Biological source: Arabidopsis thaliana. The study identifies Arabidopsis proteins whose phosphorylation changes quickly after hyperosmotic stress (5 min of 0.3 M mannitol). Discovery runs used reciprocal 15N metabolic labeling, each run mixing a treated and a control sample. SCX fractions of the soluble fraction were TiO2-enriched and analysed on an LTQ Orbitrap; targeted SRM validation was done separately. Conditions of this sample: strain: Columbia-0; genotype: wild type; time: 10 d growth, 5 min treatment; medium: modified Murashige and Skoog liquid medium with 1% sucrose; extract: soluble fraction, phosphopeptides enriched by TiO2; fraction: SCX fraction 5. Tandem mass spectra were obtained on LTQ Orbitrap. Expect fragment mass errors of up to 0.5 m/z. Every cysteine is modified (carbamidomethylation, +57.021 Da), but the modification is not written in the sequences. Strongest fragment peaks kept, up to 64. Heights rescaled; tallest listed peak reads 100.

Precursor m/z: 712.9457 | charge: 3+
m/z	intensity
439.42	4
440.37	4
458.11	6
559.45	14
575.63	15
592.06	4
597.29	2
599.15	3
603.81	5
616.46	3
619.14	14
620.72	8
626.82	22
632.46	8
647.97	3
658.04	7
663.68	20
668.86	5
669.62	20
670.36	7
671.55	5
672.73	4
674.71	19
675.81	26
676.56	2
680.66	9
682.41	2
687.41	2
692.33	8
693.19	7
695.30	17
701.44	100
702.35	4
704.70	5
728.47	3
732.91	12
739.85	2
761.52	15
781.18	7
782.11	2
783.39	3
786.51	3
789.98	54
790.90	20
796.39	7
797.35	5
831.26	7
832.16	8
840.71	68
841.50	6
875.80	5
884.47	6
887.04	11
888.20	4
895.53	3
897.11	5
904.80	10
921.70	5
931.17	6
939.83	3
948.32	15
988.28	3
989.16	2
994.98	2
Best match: (ac)-AESQTGGGGGGSHESGGDQS(ph)PR - 0.98
Elemental formula: C78H122N29O40P
Calculated monoisotopic mass: 2135.8141 Da
Matched intensity: 39%
Precursor neutral mass: 2135.815 Da
Order taken from the database: A1-E2, G10-S12, H13-S15, G16-R22
Annotation: y18++ (840.71) | y17++ (789.98) | y13++ (675.81) | y14-H2O++ (695.30) | y20++ (948.32) | y16++ (761.52) | b5 (559.45) | y15++ (732.91) | y19++ (904.80) | precursor-H3PO4+++ (680.66) | y20+++ (632.46) | y7 (796.39) | b4 (458.11) | b12 (988.28) | b12 13C (989.16)